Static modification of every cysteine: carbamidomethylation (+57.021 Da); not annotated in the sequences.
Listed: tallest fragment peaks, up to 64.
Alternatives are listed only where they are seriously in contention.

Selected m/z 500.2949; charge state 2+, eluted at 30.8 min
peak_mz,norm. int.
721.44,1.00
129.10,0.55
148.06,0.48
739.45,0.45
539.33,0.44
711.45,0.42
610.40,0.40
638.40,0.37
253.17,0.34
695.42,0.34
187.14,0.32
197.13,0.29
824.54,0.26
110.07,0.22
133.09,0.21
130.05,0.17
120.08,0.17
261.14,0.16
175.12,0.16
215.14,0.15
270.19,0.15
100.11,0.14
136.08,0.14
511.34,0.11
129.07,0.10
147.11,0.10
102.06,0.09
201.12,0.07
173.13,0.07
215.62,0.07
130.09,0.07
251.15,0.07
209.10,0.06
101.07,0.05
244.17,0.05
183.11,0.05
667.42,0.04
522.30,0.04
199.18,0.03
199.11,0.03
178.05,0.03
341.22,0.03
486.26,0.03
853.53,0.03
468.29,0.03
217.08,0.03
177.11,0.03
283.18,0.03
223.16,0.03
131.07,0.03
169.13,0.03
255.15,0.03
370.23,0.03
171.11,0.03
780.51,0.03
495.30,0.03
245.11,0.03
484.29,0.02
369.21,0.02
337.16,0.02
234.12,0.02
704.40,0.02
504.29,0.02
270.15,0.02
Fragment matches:
  102.06 Imm-E
  130.05 y1-H2O
  148.06 y1
  171.11 internal AV
  173.13 internal VT-CO
  183.11 internal VT-H2O
  187.14 internal TL-CO
  197.13 internal TL-H2O
  199.11 internal PT
  201.12 internal VT
  215.14 internal TL
  253.17 b2-NH3
  261.14 y2
  270.15 internal PTA
  270.19 b2
  369.21 internal PTAV
  370.23 b7++
  468.29 b4
  511.34 a5
  522.30 b5-NH3
  539.33 b5
  610.40 a6
  638.40 b6
  711.45 a7
  721.44 b7-H2O
  739.45 b7
Best match: IRPTAVTLE
Conf.: 99%
Modifications: none
Elemental formula: C44H78N12O14
Monoisotopic mass: 998.5760 Da
Bonds covered: 6 of 8
Measured neutral mass: 998.575 Da
Specificity: one end was not made by the enzyme

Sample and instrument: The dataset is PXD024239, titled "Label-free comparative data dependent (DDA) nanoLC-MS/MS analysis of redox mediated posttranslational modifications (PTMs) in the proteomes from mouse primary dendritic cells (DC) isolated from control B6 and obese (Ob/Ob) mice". This one is from Mus musculus. For digestion, trypsin was used. Instrument of acquisition: Q Exactive HF.